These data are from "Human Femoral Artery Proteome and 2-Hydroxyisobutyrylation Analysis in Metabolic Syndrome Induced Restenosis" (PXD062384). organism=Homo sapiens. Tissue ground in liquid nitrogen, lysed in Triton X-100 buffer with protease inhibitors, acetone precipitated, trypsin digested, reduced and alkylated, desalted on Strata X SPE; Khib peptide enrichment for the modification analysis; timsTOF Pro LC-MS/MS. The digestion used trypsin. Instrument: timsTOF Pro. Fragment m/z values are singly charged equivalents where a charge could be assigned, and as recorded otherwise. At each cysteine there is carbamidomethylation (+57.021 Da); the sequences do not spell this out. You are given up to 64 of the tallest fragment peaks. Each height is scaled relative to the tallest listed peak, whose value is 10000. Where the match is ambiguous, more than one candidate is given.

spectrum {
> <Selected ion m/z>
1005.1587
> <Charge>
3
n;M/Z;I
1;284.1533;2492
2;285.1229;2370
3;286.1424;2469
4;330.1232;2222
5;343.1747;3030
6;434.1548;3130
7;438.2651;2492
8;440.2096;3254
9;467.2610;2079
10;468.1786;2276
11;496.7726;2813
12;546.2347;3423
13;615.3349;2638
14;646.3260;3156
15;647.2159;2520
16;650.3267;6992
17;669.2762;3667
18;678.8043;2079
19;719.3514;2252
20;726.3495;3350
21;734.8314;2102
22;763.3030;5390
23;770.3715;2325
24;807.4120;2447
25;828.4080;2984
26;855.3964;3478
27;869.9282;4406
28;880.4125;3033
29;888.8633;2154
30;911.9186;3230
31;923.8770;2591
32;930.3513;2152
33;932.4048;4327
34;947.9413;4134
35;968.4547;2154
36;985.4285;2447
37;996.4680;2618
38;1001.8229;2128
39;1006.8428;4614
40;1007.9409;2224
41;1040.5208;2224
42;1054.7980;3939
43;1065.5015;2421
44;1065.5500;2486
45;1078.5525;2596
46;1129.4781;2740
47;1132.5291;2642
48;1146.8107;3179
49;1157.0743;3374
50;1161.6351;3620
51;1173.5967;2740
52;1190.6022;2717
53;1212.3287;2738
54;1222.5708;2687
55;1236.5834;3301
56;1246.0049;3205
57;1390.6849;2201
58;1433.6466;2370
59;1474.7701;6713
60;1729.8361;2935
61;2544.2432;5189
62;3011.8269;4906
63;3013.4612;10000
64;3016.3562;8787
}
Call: VADALTNAVAHVDDM(ox)PN(deam)ALSALSDLHAHK
ID confidence: 40%
Other candidates: none
Measured neutral mass: 3012.454 Da
Assigned peaks: y7 = 807.4120; y10 = 1078.5525; y14 = 1474.7701; y24 = 2544.2432; b3 = 286.1424; b15²⁺ = 770.3715; b18²⁺ = 911.9186; b19²⁺ = 968.4547; precursor = 3013.4612